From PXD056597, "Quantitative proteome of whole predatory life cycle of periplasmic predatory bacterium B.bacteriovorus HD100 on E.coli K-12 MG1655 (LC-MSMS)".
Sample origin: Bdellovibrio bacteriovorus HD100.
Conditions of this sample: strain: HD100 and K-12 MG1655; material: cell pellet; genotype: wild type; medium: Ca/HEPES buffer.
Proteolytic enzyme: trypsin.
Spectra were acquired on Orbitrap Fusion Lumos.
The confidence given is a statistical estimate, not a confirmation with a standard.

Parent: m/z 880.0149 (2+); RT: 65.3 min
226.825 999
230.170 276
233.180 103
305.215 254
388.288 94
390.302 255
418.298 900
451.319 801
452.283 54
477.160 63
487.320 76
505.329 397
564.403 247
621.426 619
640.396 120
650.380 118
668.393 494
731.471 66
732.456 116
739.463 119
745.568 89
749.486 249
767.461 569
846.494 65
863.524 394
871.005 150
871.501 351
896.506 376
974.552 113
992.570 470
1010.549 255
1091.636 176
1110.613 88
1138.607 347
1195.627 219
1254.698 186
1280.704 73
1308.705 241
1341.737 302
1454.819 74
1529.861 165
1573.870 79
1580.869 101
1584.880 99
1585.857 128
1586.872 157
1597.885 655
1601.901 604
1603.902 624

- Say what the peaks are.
  305.215 intact tag; 390.302 a1; 418.298 b1; 451.319 y1; 487.320 b2-H2O; 505.329 b2; 564.403 y2; 621.426 y3; 640.396 a3; 650.380 b3-H2O; 668.393 b3; 731.471 y4-H2O; 732.456 y4-NH3; 739.463 a4; 749.486 y4; 767.461 b4; 846.494 y5-NH3; 863.524 y5; 871.005 parent-H2O²⁺; 871.501 parent-NH3²⁺; 896.506 b5; 974.552 y6-H2O; 992.570 y6; 1010.549 b6; 1091.636 y7; 1110.613 a7; 1138.607 b7; 1195.627 b8; 1254.698 y8; 1308.705 b9; 1341.737 y9

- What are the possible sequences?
  (+304.21)-LSYVENQGLK(+304.21), probability 99%

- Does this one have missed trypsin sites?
  Missed cleavages: none.

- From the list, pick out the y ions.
  y1, y2, y3, y4, y5, y6, y7, y8 and y9.